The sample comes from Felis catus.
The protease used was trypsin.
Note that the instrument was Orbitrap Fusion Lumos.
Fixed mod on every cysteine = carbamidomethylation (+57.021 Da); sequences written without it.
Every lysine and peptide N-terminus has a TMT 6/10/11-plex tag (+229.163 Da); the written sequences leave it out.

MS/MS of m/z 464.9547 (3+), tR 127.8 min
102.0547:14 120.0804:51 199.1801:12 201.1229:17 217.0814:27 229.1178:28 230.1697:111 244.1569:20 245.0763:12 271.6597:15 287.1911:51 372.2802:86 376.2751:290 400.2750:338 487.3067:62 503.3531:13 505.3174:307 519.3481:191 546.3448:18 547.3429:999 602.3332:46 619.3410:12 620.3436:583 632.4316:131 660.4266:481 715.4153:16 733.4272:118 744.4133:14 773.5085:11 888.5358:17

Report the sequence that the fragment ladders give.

For precursor m/z 464.9547 and charge 3+: neutral mass 1391.842 Da.

y ladder, read from the C-terminal end, beginning with water plus a proton (19.018):
y1 376.2751: +357.2573 = K(+229.16)
y2 505.3174: +129.0423 = E
y3 620.3436: +115.0262 = D
y4 733.4272: +113.0836 = L/I
From the last y ion up to MH+: 659.42 = a gap, not read here

b ladder (N-terminus first), start = proton (1.007):
b1 287.1911: +286.1838 = G with the terminal +229.16
b2 400.2750: +113.0839 = L/I
b3 547.3429: +147.0679 = F
b4 660.4266: +113.0837 = L/I
b5 773.5085: +113.0819 = L/I
b6 888.5358: +115.0273 = D
Taking water and the last b ion from MH+ leaves 486.30 = a gap that fits E + K(+229.16) (order open)

matched_peptide = GLFIIDEK; calculated_mass = 1391.843 Da. The masses do not tell L from I, so that choice is not read from the ladders.

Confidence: confident
Annotation: {"376.2751": "y1 +K", "505.3174": "y2 +E", "620.3436": "y3 +D", "733.4272": "y4 +I", "287.1911": "b1 +G", "400.2750": "b2 +L", "547.3429": "b3 +F", "660.4266": "b4 +I", "773.5085": "b5 +I", "888.5358": "b6 +D", "487.3067": "y2-H2O", "244.1569": "y2-H2O++", "602.3332": "y3-H2O", "715.4153": "y4-H2O", "372.2802": "a2", "519.3481": "a3", "632.4316": "a4", "201.1229": "internal-ID-CO", "217.0814": "internal-DE-CO", "229.1178": "internal-ID", "245.0763": "internal-DE", "102.0547": "immonium E", "120.0804": "immonium F", "230.1697": "whole tag"}